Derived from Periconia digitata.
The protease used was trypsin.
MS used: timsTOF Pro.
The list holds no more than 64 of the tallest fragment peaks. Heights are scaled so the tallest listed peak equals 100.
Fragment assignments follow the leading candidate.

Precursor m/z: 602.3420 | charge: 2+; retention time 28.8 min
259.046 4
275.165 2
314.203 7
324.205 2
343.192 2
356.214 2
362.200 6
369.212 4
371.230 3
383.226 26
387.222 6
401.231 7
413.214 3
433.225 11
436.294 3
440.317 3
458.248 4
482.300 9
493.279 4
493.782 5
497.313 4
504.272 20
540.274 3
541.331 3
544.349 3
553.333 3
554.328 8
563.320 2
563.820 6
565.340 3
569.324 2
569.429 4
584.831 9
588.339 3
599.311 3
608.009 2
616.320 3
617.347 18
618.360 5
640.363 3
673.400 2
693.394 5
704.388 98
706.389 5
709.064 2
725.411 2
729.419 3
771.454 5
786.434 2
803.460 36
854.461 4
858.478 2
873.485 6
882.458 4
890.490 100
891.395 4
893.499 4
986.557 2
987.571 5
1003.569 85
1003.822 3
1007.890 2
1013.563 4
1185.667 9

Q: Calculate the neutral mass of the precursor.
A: Multiplying (m/z − 1.00728) by 2 gives a neutral mass of 1202.669 Da.

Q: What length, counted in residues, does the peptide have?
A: Residue count: 12.

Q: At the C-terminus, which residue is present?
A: Lysine, written K.

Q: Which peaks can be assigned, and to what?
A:
275.165 y2
362.200 y3
504.272 y5
704.388 y7
803.460 y8
890.490 y9
1003.569 y10
314.203 b3
401.231 b4
771.454 b8
786.434 y8-NH3
493.279 y10-H2O++
383.226 b4-H2O
569.324 b6-H2O
343.192 int(SLAA)
387.222 int(LSVS)

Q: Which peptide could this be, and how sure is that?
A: SLLSVSLAASQK [99%]

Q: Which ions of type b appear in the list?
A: b3, b4 and b8.

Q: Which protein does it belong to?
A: Altered inheritance of mitochondria protein 24, mitochondrial (PDIGIT_LOCUS8088, A0A9W4XKJ4), residues 64 to 75.

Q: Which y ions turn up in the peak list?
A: y2, y3, y5, y7, y8, y9 and y10.